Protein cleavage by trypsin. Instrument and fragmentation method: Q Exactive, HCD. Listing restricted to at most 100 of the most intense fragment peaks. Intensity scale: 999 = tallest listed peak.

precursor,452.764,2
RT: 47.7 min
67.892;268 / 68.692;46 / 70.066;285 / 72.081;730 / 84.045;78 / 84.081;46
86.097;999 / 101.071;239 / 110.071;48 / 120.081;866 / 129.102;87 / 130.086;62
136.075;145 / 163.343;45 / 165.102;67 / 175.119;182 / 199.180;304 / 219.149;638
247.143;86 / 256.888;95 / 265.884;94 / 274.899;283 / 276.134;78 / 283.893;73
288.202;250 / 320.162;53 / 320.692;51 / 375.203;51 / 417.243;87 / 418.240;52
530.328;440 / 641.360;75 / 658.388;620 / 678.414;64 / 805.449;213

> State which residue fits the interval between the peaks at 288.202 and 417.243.
Spacing 129.041 -> glutamate (E), residue mass 129.043.

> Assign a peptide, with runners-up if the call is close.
{"VFQIELR": "near certain"}

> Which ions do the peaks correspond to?
175.119 → y1 +R
288.202 → y2 +L
417.243 → y3 +E
530.328 → y4 +I
658.388 → y5 +Q
805.449 → y6 +F
247.143 → b2 +VF
375.203 → b3 +Q
641.360 → y5-17
320.692 → y5-18(2+)
219.149 → a2
276.134 → internal-FQ
72.081 → V immonium
84.045 → E-18 immonium
86.097 → L/I immonium
101.071 → Q immonium
120.081 → F immonium